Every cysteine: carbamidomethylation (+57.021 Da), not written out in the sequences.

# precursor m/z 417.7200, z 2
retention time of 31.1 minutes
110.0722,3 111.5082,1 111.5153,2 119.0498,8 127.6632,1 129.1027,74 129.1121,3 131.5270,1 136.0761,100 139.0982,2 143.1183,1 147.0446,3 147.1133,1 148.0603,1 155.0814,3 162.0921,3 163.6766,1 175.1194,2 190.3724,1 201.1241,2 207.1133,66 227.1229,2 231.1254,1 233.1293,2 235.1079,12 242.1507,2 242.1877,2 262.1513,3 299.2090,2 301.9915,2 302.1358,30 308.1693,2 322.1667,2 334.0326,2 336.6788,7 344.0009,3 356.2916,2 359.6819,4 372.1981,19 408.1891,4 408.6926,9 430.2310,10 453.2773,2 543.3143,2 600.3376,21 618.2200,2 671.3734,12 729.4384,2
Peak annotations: 148.0603 = y1 +E | 302.1358 = y3 +PG | 430.2310 = y4 +K | 543.3143 = y5 +L | 600.3376 = y6 +G | 671.3734 = y7 +A | 235.1079 = b2 +YA | 207.1133 = a2 | 155.0814 = internal-PG | 242.1507 = internal-AGL | 242.1877 = internal-LK | 299.2090 = internal-GLK | 136.0761 = immonium Y
Potential peptides:
1) YAGLKPGE (probable)
Mods: none
Molecular formula: C38H59N9O12
Precursor error: -3.4 ppm
Backbone bonds with an ion: 6 of 7
Observed mass: 833.425 Da
Stretches of unproven order: P6-G7

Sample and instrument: This one is from Homo sapiens. Fragmentation was done with HCD.